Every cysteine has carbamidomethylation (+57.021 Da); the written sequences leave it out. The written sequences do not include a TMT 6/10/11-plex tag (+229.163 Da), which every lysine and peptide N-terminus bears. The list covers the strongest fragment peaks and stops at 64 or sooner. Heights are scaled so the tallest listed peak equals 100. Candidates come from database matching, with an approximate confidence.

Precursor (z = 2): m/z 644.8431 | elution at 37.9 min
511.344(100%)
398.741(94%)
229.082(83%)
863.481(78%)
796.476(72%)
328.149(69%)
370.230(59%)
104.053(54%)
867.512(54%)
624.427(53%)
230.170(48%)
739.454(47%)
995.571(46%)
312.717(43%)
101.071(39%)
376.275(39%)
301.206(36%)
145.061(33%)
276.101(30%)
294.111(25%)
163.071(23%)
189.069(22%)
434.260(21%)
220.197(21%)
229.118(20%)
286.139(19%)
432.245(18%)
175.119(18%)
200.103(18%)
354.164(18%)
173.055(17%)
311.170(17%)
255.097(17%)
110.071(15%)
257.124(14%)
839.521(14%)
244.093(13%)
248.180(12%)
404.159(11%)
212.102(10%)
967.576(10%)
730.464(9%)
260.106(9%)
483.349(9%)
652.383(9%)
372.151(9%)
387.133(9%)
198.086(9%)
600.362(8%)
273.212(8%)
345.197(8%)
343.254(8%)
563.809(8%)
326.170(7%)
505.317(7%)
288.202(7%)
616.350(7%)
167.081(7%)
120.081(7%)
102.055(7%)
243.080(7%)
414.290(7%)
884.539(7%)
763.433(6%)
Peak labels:
* 163.071 = y2 +GS
* 294.111 = y3 +M
* 301.206 = b1 +A
* 511.344 = b3 +PI
* 624.427 = b4 +L
* 739.454 = b5 +D
* 796.476 = b6 +G
* 867.512 = b7 +A
* 995.571 = b8 +Q
* 145.061 = y2-H2O
* 276.101 = y3-H2O
* 404.159 = y4-H2O
* 273.212 = a1
* 483.349 = a3
* 839.521 = a7
* 967.576 = a8
* 244.093 = DGA internal
* 257.124 = GAQ internal
* 286.139 = LDG internal
* 372.151 = DGAQ internal
* 101.071 = imm(Q)
* 104.053 = imm(M)
* 230.170 = whole tag
ID: APILDGAQMGS
Posterior probability: 0.99
Runners-up: n/a
Theoretical neutral mass: 1287.6696 Da
Error: +1.6 ppm
Explained intensity: 47%
Cleavages seen: 8 of 10
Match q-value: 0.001
Protein match: Dissimilatory-type sulfite reductase subunit alpha (dsrA, A0A6P1ZMT0)
Location: 333-343
Species: Oceanidesulfovibrio marinus
Measured neutral mass: 1287.672 Da
Cleavage: one end was not made by the enzyme
Residues whose order the peaks leave open: P2-I3, G10-S11

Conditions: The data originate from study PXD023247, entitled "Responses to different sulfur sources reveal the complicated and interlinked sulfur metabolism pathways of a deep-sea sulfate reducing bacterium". In terms of species, the sample is from Oceanidesulfovibrio marinus. Recorded for this sample: run type: fraction series; strain: CS1; material: cells. Proteins were proteolysed with trypsin. Instrument: Q Exactive Plus; fragmentation: HCD.